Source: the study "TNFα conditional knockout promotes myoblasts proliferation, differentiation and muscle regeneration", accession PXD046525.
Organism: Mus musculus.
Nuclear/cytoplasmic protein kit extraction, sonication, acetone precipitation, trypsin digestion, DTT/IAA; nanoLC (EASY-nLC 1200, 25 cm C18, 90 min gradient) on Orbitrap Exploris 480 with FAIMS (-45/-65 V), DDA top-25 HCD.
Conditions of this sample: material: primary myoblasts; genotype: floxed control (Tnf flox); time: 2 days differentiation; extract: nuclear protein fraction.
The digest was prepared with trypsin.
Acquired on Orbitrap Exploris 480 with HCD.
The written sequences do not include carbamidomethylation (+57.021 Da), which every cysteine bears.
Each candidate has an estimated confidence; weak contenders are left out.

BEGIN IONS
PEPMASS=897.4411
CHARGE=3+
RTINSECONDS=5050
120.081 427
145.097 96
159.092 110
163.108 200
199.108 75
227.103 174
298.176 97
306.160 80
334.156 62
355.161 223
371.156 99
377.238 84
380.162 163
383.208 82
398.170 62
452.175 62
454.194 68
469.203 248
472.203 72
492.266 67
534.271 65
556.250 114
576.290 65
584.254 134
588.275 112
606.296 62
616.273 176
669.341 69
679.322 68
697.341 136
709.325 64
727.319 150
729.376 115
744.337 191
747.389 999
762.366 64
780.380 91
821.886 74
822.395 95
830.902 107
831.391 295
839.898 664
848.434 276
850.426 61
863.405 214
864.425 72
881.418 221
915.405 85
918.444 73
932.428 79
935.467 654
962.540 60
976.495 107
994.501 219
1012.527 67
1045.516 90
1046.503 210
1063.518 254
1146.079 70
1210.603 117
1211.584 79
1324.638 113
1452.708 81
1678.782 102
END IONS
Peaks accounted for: no ion series assigned
Proposed peptide: not identified